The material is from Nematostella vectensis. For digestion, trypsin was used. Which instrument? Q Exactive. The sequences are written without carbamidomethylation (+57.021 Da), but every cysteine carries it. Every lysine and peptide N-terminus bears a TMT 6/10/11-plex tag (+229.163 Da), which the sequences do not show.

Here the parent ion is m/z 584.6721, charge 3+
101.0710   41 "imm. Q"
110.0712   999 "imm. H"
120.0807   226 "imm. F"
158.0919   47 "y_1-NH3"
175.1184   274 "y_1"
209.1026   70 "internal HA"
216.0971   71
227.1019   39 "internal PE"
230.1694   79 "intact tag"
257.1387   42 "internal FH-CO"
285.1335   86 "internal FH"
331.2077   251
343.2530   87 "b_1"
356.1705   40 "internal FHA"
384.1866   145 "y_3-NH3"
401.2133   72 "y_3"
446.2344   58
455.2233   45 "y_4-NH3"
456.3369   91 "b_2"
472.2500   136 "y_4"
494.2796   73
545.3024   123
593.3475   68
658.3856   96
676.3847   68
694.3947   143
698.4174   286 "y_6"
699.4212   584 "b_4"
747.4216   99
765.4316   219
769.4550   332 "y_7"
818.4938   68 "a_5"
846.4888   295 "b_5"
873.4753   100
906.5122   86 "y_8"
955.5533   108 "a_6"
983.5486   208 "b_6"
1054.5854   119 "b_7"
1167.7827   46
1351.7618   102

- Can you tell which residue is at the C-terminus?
  Arginine (R)

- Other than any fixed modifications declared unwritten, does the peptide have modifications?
  The answer is no.

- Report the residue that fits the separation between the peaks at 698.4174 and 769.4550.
  The gap is 71.0376, which matches alanine (A), residue mass 71.0371.

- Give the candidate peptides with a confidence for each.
  #1 LLQDFHALIAPER (0.99)

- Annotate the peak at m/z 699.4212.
  The signal at m/z 699.4212 corresponds to b_4, namely the first 4 residues (LLQD), charge 1+.

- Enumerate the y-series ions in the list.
  y1, y3, y4, y6, y7 and y8.

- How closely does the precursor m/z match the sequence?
  Using the theoretical m/z of 584.6717, one obtains an error of +0.7 ppm.

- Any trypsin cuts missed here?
  No, none.